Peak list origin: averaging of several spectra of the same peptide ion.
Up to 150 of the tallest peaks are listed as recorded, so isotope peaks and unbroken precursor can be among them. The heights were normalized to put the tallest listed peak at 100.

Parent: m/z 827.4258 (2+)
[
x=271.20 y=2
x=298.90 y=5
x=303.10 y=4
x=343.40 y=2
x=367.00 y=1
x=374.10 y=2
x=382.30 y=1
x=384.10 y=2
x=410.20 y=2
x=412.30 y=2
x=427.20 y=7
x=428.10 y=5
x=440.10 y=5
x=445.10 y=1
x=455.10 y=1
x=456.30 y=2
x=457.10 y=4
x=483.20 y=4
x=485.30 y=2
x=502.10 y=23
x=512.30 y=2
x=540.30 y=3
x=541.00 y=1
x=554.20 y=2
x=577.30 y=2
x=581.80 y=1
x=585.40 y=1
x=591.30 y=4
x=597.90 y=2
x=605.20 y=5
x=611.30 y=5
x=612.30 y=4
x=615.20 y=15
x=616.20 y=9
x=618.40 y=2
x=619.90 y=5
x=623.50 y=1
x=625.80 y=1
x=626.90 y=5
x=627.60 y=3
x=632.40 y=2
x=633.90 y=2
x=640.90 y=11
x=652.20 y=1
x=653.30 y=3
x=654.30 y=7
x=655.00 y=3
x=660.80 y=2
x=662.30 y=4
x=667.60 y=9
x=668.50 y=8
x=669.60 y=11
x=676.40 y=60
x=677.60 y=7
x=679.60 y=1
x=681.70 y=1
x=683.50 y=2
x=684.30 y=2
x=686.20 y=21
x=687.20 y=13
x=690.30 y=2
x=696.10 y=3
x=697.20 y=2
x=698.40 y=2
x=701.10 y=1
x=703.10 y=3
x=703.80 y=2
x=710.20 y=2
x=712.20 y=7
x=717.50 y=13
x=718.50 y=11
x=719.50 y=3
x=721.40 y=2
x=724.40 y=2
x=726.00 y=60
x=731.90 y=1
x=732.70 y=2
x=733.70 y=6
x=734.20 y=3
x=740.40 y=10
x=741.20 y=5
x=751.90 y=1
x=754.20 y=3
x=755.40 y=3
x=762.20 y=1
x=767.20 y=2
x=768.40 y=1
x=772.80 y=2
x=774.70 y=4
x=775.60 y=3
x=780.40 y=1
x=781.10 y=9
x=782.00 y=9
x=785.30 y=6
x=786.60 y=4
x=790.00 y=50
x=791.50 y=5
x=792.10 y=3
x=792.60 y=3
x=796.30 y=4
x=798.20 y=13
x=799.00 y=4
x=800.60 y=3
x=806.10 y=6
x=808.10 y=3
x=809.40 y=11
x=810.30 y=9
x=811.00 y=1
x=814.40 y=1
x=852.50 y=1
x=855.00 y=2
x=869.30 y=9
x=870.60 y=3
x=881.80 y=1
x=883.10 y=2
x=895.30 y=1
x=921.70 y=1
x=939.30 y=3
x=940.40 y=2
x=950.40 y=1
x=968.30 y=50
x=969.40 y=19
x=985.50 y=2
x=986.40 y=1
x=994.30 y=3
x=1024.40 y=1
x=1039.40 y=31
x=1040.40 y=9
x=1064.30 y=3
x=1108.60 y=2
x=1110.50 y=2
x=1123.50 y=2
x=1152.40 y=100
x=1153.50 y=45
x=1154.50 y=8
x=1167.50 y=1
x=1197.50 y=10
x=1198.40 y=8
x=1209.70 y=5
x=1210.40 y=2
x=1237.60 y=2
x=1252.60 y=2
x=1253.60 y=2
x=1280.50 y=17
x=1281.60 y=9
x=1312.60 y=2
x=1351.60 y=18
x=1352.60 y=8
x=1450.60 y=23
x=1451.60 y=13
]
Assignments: 303.10 is y3+, 440.10 is b4-NH3+, 457.10 is b4+, 502.10 is y6+, 615.20 is y7+, 640.90 is b13++, 676.40 is b14++, 686.20 is y8+, 726.00 is b15++, 781.10 is b7-NH3+, 785.30 is y9+, 790.00 is b16++, 798.20 is b7+, 869.30 is b8+, 968.30 is b9+, 969.40 is b9+ M+1, 1039.40 is b10+, 1040.40 is b10+ M+1, 1152.40 is b11+, 1153.50 is b11+ M+1, 1197.50 is y13+, 1198.40 is y13+ M+1, 1280.50 is b13+, 1281.60 is b13+ M+1, 1351.60 is b14+, 1352.60 is b14+ M+1, 1450.60 is b15+, 1451.60 is b15+ M+1
Proposed sequence: KDVNPDEAVAIGAAVQG [99%]
Modified residues: none | Formula: C70H116N20O26 | Theoretical neutral mass: 1652.8370 Da

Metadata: The sample was prepared from Escherichia coli. Fragmentation used: CID. Fragment masses are of low resolution, good to about 0.5 m/z.